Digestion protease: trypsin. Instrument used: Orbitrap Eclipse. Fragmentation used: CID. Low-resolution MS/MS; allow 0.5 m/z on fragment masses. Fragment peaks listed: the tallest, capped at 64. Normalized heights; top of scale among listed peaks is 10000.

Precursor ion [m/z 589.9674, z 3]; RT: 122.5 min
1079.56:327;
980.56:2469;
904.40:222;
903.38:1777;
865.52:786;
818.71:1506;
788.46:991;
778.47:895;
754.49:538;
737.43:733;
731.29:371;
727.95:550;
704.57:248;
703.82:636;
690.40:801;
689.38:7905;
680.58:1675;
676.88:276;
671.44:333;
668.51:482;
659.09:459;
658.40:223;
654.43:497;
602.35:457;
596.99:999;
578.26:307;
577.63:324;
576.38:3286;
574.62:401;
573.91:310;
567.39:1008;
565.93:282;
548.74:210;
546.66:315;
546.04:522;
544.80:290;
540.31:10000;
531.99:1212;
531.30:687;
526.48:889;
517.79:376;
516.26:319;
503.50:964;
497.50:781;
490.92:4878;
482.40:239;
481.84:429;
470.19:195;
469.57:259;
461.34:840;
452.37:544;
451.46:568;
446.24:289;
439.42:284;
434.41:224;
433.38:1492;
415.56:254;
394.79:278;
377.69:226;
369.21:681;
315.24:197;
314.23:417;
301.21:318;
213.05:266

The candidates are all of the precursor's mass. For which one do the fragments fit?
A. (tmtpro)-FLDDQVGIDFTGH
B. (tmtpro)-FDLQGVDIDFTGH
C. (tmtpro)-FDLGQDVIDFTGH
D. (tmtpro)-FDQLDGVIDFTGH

Answer C: (tmtpro)-FDLGQDVIDFTGH. Matched b and y ions: 11 for A, 13 for B, 18 for C and 12 for D.

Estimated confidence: very high
Peak annotations: {"y(3)": 314.23, "y(4)": 461.34, "y(5)": 576.38, "y(6)": 689.38, "y(7)": 788.46, "y(7)++": 394.79, "y(8)": 903.38, "y(9)++": 516.26, "y(10)++": 544.80, "y(12)++": 659.09, "b(2)": 567.39, "b(3)": 680.58, "b(4)": 737.43, "b(5)": 865.52, "b(5)++": 433.38, "b(6)": 980.56, "b(6)++": 490.92, "b(7)": 1079.56, "b(7)++": 540.31, "b(8)++": 596.99, "b(9)++": 654.43, "b(10)++": 727.95, "b(11)++": 778.47, "y(6) iso1": 690.40, "y(8) iso1": 904.40}